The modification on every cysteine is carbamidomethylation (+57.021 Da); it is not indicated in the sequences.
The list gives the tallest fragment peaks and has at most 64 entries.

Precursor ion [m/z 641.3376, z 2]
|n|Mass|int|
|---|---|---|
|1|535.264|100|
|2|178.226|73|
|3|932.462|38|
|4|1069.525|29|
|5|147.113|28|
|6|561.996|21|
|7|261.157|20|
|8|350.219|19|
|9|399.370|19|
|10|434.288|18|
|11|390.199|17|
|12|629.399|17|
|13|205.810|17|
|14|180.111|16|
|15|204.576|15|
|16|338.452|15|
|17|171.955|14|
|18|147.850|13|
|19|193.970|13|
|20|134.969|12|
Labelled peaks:
| m/z | ion |
|---|---|
| 535.264 | y9++ |
| 932.462 | y8 |
| 1069.525 | y9 |
| 147.113 | y1 |
| 350.219 | b3 |
Peptide: VLHDLEEAVEK [fairly confident]
Mods: none
Elemental formula: C56H92N14O20
Calculated mass: 1280.6612 Da
Share of listed intensity explained: 42%
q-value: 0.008
Measured neutral mass: 1280.661 Da

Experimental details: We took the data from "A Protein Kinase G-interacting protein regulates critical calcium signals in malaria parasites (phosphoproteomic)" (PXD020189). Source organism: Plasmodium berghei ANKA. Conditions of this sample: strain: ANKA. Protein cleavage by trypsin. The measurements were made on Orbitrap Fusion Lumos.